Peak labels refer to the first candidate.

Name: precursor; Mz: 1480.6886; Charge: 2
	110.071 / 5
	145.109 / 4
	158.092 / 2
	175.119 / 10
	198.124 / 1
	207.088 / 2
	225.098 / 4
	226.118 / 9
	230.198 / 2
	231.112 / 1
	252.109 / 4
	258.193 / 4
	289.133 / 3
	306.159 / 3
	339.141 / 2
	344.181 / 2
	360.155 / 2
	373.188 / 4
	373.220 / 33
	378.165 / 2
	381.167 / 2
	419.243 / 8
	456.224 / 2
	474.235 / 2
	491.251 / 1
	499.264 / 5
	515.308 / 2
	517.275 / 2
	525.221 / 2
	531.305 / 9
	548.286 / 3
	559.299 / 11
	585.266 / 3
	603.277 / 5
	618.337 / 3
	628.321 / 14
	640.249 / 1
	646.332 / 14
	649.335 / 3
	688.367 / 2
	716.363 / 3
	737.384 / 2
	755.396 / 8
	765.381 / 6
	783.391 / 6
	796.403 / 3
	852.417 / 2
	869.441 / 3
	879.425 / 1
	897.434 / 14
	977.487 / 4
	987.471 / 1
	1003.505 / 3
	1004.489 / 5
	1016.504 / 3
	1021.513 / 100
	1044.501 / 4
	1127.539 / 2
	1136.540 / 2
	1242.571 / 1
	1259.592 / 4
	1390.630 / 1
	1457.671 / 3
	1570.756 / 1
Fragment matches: y1 +R at 175.119, y2 +M at 306.159, y3 +L at 419.243, y4 +E at 548.286, y5 +T at 649.335, y6 +F at 796.403, y8 +PQ at 1021.513, y9 +D at 1136.540, y12 +GYT at 1457.671, y13 +L at 1570.756, b1 +(itraq4)-L at 258.193, b2 +D at 373.220, b3 +W at 559.299, b4 +S at 646.332, b5 +H at 783.391, b6 +N at 897.434, b7 +F at 1044.501, b9 +TN at 1259.592, b10 +M at 1390.630, y1-NH3 at 158.092, y2-NH3 at 289.133, y8-H2O at 1003.505, y8-NH3 at 1004.489, b4-H2O at 628.321, b5-H2O at 765.381, b6-H2O at 879.425, b8-H2O at 1127.539, b9-NH3 at 1242.571, a1 at 230.198, a3 at 531.305, a4 at 618.337, a5 at 755.396, a6 at 869.441, a7 at 1016.504, internal-PQ-CO at 198.124, internal-SH-H2O at 207.088, internal-SH at 225.098, internal-PQ at 226.118, internal-HN at 252.109, internal-SHN at 339.141, internal-TEL at 344.181, internal-FTE-H2O at 360.155, internal-PQF at 373.188, internal-FTE at 378.165, internal-PQFT at 474.235, internal-FTEL at 491.251, internal-WSHN at 525.221, internal-PQFTE at 603.277, internal-PQFTEL at 716.363, imm(H) at 110.071, intact tag at 145.109
Top candidate: (itraq4)-LDWSHNFTNMLGYTDPQFTELMR (near certain)
Mods: an iTRAQ 4-plex tag on the N-terminus
Chemical formula: C130[13C]3H194N33[15N]O39S2
Calculated mass: 2959.3755 Da
Bond coverage: 18 of 22
Order not fixed by the main ion series: T8-N9, G12-T14, P16-Q17

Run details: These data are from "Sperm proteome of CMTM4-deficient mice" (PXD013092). The sample comes from Mus musculus. Experimental condition: material: sperm; itraq mix: Cmtm4 knockout and wild type. The sample was digested using trypsin. Instrument: Q Exactive.